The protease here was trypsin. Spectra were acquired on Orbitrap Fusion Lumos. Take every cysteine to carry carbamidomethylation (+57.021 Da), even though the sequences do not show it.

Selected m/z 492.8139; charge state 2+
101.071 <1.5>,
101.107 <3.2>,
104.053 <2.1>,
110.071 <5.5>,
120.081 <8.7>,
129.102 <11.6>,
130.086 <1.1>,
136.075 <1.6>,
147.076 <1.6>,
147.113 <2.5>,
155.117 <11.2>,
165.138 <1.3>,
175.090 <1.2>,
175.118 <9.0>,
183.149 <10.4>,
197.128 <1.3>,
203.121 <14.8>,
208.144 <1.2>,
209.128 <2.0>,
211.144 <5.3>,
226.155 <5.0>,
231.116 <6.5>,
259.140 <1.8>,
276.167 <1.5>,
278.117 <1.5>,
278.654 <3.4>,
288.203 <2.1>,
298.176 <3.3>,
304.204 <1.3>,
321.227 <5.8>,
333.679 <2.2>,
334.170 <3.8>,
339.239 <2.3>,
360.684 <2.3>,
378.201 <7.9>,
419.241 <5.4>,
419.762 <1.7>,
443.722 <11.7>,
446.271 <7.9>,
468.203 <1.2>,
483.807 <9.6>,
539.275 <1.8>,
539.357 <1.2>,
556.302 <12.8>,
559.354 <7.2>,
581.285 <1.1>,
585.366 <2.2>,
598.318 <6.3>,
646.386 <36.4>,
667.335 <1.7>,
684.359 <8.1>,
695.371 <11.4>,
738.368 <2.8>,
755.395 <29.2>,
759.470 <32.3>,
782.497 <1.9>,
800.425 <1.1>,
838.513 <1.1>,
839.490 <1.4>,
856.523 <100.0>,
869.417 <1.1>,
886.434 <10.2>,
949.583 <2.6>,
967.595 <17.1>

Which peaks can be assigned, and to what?
175.118 (y1+ +R), 276.167 (y2+ +T), 446.271 (y4+ +GI), 559.354 (y5+ +L), 646.386 (y6+ +S), 759.470 (y7+ +L), 856.523 (y8+ +P), 226.155 (b2+ +KP), 339.239 (b3+ +L), 539.357 (b5+ +SL), 259.140 (y2-NH3+), 838.513 (y8-H2O+), 839.490 (y8-NH3+), 419.762 (y8-H2O++), 208.144 (b2-H2O+), 209.128 (b2-NH3+), 321.227 (b3-H2O+), 101.107 (a1+), 483.807 (prec-H2O++), 183.149 (internal PL-CO), 211.144 (internal PL), 298.176 (internal PLS)

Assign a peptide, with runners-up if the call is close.
KPLSLGITR (99%)

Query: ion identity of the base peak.
m/z 856.523 is identified as y8+, representing the last 8 residues (PLSLGITR), charge 1+.

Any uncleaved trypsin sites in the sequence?
Missed sites: 0.

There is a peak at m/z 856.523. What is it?
The peak at m/z 856.523 is y8+: the last 8 residues (PLSLGITR), charge 1+.

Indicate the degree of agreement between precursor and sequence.
theoretical_mz=492.8137; error=+0.5 ppm.